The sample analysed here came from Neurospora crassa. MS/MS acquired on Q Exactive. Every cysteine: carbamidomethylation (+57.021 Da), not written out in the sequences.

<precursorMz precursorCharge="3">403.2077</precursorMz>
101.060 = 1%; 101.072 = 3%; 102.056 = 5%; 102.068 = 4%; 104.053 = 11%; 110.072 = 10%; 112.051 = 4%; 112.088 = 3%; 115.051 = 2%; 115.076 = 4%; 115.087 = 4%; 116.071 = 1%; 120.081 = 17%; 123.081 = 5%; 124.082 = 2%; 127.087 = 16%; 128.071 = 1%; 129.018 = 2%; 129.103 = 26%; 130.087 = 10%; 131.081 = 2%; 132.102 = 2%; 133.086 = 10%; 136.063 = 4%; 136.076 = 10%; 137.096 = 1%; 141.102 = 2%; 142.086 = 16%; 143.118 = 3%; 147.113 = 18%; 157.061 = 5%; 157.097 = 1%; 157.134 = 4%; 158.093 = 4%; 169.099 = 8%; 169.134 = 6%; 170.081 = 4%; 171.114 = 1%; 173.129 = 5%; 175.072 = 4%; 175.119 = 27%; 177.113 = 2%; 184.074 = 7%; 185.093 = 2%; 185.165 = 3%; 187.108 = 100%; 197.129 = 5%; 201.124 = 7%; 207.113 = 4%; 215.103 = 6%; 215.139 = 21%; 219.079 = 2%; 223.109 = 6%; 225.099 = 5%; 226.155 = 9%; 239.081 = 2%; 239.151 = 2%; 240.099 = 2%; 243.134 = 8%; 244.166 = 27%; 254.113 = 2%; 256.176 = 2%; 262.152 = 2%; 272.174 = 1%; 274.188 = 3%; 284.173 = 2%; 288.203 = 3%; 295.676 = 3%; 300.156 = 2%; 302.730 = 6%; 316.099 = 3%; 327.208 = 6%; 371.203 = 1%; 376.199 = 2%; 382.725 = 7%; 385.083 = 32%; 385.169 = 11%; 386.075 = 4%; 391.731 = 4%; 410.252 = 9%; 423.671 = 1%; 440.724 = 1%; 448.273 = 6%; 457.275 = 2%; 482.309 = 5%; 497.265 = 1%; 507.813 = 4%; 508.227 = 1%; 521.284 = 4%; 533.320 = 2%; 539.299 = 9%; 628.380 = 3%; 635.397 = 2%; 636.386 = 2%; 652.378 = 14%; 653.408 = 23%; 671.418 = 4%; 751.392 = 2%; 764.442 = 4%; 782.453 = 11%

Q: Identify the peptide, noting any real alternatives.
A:
- DVLEGLRT[+79.9663]PK, 99%

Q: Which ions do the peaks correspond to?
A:
102.056: imm E
112.088: imm R-NH3
129.103: y1-H2O
130.087: y1-NH3
147.113: y1
187.108: a2
215.103: b2
226.155: y2-H2O
244.166: y2
300.156: internal-LEG
327.208: y3-H3PO4
376.199: y6^2
391.731: y7-H3PO4^2
440.724: y7^2
448.273: y8-H3PO4^2
497.265: y8^2
508.227: internal-GLRT[+79.9663]
653.408: y6-H3PO4
751.392: y6
782.453: y7-H3PO4

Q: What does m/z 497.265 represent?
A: For m/z 497.265, the assignment is y8^2: the last 8 residues (LEGLRTPK), charge 2+.